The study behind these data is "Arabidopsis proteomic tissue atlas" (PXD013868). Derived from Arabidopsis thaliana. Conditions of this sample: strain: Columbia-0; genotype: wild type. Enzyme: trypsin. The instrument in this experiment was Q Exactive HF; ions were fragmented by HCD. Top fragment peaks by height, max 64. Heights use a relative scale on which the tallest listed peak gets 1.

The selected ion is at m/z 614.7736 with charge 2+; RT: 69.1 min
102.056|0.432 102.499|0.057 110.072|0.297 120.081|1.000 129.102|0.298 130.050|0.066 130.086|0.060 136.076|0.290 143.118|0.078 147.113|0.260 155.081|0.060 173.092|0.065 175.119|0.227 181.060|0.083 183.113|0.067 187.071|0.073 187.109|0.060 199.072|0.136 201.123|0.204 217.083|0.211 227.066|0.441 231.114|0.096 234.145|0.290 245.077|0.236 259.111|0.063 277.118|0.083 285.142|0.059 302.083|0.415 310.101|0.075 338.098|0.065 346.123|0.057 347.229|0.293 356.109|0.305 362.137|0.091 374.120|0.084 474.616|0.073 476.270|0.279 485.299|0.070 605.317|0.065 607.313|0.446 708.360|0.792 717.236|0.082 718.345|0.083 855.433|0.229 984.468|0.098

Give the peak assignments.
imm. F = 120.081, y6 = 708.360, y5 = 607.313, b2-H2O = 227.066, a1 = 102.056, b3-H2O = 356.109, y1-H2O = 129.102, y3 = 347.229, y2 = 234.145, y4 = 476.270, y1 = 147.113, b2 = 245.077, y7 = 855.433, a2 = 217.083, internal LS = 201.123, y8 = 984.468, internal TME = 362.137, b3 = 374.120, internal EF = 277.118, internal LS-H2O = 183.113, y1-NH3 = 130.086, a3 = 346.123

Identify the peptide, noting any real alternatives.
- EDEFTMELSK (almost certain)

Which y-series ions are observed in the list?
y1, y2, y3, y4, y5, y6, y7 and y8.